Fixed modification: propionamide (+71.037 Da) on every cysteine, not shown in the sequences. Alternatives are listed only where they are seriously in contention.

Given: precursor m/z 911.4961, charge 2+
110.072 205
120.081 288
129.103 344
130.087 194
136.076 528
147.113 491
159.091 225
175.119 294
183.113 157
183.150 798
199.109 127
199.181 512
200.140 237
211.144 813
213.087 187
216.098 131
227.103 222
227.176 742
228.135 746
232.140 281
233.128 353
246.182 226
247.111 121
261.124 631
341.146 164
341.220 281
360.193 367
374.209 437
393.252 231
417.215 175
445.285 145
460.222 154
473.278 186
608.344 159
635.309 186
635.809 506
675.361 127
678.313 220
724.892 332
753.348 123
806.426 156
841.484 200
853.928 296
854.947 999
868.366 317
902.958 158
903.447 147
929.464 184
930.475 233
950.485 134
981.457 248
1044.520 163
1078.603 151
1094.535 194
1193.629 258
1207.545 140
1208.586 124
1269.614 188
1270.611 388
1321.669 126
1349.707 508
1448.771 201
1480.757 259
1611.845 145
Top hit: IPYVGVDKDNLSQFVK (high, 99%)
Modifications: none
Monoisotopic mass: 1820.9672 Da
Matched intensity: 45%
Ions assigned: imm(F) = 120.081 | y1-H2O = 129.103 | y1-NH3 = 130.087 | imm(Y) = 136.076 | y1 = 147.113 | a2 = 183.150 | b2 = 211.144 | y2 = 246.182 | internal-PYV = 360.193 | b3 = 374.209 | y3 = 393.252 | internal-PYVG = 417.215 | a4 = 445.285 | b4 = 473.278 | y5 = 608.344 | y12²⁺ = 675.361 | y13²⁺ = 724.892 | y14²⁺ = 806.426 | y15²⁺ = 854.947 | y8 = 950.485 | y9 = 1078.603 | y10 = 1193.629 | y12 = 1349.707 | y13 = 1448.771 | y14 = 1611.845

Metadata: Digested with trypsin. Acquisition instrument: Q Exactive.